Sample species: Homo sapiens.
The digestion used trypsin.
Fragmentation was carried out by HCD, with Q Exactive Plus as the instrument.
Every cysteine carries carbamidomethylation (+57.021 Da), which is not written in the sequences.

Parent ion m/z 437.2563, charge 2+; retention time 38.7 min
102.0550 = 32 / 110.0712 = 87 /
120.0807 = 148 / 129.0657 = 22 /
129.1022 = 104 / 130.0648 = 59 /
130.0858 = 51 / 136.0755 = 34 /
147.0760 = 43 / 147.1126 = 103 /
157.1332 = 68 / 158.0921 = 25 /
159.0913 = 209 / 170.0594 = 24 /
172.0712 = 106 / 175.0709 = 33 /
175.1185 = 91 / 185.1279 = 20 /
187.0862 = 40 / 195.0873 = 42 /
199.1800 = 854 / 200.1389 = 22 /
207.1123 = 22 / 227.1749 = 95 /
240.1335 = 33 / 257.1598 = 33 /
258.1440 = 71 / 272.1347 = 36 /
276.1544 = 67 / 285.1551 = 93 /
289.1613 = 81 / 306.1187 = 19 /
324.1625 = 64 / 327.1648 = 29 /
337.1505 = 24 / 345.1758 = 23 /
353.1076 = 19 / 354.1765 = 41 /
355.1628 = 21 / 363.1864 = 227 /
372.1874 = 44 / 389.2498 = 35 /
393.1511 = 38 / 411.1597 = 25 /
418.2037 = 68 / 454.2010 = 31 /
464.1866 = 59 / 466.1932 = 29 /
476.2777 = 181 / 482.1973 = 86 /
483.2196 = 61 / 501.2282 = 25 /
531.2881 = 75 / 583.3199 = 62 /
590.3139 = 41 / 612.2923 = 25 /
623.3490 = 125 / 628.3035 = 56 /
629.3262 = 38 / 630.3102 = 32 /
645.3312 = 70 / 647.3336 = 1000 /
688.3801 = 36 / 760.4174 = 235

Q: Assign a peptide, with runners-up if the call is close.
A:
#1 LIGNLSEK: 99%

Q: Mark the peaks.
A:
- imm. E, 102.06
- y1-H2O, 129.10
- y1-NH3, 130.09
- y1, 147.11
- int(GN), 172.07
- a2, 199.18
- b2, 227.17
- y2-H2O, 258.14
- y2, 276.15
- int(IGN), 285.16
- y3-H2O, 345.18
- y3, 363.19
- int(GNLS), 372.19
- y5, 590.31
- y6-H2O, 629.33
- y6-NH3, 630.31
- y6, 647.33
- y7, 760.42
Likely interfering peptide: HGESAWNLENR, 3+, precursor 438.21. Ions: y1 175.12, b2 195.09, y2 289.16, b4 411.16, y3 418.20, b5 482.20, y4 531.29, y5 645.33